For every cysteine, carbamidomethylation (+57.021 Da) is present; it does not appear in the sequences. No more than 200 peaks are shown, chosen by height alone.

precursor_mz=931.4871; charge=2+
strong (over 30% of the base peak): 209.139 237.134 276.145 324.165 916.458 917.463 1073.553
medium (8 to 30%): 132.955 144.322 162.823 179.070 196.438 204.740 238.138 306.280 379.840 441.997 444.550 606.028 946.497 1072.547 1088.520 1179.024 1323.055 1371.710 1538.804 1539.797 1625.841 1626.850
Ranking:
1. HVSPAGAAVGVPLTEEEAK (possible, 60%)
Peak annotations:
* 209.139 = a2
* 237.134 = b2
* 238.138 = b2 13C
* 324.165 = b3
* 916.458 = y8
* 917.463 = y8 13C
* 946.497 = b11
* 1072.547 = y10
* 1073.553 = y10 13C
* 1538.804 = y16
* 1539.797 = y16 13C
* 1625.841 = y17
* 1626.850 = y17 13C

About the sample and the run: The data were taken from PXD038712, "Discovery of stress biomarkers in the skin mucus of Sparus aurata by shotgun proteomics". The sample analysed here came from Sparus aurata. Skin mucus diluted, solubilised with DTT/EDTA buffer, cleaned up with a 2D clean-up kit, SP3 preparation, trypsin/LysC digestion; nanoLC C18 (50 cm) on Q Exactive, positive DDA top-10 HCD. Sample details: material: skin mucus; treatment: hypoxia. Digested with trypsin. Mass spectrometer used: Q Exactive.